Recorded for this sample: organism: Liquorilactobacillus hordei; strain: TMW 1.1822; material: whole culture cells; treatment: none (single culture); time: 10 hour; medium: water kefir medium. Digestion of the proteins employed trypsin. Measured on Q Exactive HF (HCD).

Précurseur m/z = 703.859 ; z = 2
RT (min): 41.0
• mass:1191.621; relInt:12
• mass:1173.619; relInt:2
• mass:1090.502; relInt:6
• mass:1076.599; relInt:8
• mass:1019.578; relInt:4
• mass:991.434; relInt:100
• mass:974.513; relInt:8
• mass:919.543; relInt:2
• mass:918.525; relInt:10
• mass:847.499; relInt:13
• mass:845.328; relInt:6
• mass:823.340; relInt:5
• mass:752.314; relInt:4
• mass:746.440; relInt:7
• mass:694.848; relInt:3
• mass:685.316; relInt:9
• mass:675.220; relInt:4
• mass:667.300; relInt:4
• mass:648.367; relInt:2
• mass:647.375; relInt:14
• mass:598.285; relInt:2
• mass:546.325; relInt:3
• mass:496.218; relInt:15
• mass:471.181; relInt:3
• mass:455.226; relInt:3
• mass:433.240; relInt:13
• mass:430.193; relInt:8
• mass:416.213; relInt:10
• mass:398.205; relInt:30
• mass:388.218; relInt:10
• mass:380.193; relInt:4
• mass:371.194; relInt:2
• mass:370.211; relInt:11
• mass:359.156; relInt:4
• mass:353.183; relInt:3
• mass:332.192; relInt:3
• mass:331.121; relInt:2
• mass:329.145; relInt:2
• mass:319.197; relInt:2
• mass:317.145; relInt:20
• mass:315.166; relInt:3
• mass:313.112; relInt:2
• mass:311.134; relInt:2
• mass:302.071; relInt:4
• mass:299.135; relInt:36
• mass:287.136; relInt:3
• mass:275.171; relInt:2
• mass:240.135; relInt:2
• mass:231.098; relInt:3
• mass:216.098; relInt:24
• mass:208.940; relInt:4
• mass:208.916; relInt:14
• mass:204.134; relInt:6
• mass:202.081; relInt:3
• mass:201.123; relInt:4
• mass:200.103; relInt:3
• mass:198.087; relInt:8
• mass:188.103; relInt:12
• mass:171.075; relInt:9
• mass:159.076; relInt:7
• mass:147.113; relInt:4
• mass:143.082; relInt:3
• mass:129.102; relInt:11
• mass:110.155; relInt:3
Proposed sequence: NTDGTATVTITQGK [0.99]
Mods: none
Intensity explained: 31%
Backbone bonds with an ion: 11 of 13
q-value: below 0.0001
Precursor neutral mass: 1405.703 Da
Annotated peaks:
129.102 y(1)-H2O
147.113 y(1)
188.103 a(2)
198.087 b(2)-H2O
204.134 y(2)
216.098 b(2)
287.136 internal TQG
313.112 b(3)-H2O
315.166 y(3)-NH3
331.121 b(3)
332.192 y(3)
416.213 y(4)-NH3
433.240 y(4)
471.181 b(5)-H2O
546.325 y(5)
647.375 y(6)
694.848 p-H2O²⁺
746.440 y(7)
918.525 y(9)
1019.578 y(10)
1076.599 y(11)
1173.619 y(12)-H2O
1191.621 y(12)